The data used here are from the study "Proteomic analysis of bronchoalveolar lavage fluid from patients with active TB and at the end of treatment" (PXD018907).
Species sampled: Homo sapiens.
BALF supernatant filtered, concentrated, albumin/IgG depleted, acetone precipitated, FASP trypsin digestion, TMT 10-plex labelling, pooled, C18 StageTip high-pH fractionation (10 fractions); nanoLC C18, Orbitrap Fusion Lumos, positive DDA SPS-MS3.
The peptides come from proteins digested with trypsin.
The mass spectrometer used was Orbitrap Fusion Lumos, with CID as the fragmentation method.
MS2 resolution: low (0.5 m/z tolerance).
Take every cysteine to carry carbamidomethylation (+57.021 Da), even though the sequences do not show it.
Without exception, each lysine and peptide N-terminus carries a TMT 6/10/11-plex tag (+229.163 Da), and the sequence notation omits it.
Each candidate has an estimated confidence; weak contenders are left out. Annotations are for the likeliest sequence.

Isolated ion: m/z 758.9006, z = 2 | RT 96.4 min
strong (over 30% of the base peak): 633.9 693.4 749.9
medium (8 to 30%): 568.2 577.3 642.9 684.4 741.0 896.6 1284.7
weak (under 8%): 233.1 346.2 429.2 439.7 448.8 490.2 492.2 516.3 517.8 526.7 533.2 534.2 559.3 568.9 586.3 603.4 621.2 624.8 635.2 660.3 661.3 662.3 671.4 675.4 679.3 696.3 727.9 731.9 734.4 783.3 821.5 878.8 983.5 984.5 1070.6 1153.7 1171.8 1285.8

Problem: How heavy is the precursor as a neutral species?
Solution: 1515.787 Da [(m/z − 1.00728) × 2].

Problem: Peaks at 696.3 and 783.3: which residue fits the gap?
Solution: A gap of 87.0 fits serine (S), residue mass 87.0.

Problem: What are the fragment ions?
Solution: y2 (233.1), y5 (534.2), y8 (821.5), b4 (696.3), b5 (783.3), b6 (896.6), b7 (983.5), b8 (1070.6), b9 (1171.8), b10 (1284.7), b9-H2O (1153.7), p-H2O^2 (749.9), b10 M+1 (1285.8)

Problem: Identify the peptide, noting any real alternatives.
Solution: DSTYSLSSTLTL, probability 99%

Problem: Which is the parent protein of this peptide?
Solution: Immunoglobulin kappa constant (IGKC, P01834), residues 63 to 74; the same sequence is also encoded elsewhere (other genes: 1).

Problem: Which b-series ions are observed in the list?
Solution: b4, b5, b6, b7, b8, b9 and b10.

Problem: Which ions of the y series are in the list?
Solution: y2, y5 and y8.

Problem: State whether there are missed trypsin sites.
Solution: Count: 0.